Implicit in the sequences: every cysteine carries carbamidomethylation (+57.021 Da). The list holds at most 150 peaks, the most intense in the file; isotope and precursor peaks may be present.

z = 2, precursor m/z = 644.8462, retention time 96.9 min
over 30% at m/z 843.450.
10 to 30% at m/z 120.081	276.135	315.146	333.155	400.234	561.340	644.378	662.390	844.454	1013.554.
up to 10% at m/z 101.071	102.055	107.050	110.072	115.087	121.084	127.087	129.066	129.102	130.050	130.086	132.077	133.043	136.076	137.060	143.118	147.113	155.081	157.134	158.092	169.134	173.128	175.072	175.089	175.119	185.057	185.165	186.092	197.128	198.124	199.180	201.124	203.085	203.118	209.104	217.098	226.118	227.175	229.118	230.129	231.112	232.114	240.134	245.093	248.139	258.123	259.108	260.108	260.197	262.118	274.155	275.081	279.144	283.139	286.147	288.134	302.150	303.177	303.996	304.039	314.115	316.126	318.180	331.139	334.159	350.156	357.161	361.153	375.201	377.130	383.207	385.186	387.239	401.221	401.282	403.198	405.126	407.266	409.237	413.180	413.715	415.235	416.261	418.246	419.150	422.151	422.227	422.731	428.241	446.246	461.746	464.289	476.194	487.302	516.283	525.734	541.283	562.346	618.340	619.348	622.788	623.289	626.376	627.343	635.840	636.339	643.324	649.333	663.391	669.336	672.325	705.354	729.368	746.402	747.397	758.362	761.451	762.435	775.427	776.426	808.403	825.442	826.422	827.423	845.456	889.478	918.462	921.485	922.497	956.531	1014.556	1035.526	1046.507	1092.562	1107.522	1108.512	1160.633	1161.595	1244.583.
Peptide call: QFGIPQMALQR - almost certain, 99%
PTMs: none; Formula: C57H93N17O15S; Matched intensity: 55%; Bonds covered: 10 of 10; Precursor neutral mass: 1287.678 Da
Annotation:
mz,ion
175.119,y1
303.177,y2
416.261,y3
487.302,y4
618.340,y5
746.402,y6
843.450,y7
422.227,y7^2
956.531,y8
1013.554,y9
1160.633,y10
276.135,b2
333.155,b3
446.246,b4
158.092,y1-NH3
286.147,y2-NH3
729.368,y6-NH3
826.422,y7-NH3
413.715,y7-NH3^2
258.123,b2-H2O
259.108,b2-NH3
315.146,b3-H2O
316.126,b3-NH3
101.071,a1
248.139,a2
418.246,a4
635.840,precursor-H2O^2
175.089,internal MA-CO
198.124,internal PQ-CO
203.085,internal MA
226.118,internal PQ
232.114,internal QM-CO
260.108,internal QM
318.180,internal FGI
357.161,internal PQM
415.235,internal FGIP
541.283,internal PQMAL
669.336,internal PQMALQ
120.081,Imm-F
121.084,Imm-F iso1
334.159,b3 iso1
422.731,y7^2 iso1
619.348,y5 iso1
636.339,precursor-H2O^2 iso1
827.423,y7-NH3 iso1
844.454,y7 iso1
845.456,y7 iso2
1014.556,y9 iso1

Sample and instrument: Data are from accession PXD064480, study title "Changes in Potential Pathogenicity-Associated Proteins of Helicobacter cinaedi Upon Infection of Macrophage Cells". This sample is of Helicobacter cinaedi CCUG 18818 = ATCC BAA-847 origin. The sample: strain: ATCC BAA-847. Digestion enzyme: trypsin. Which instrument? Q Exactive HF.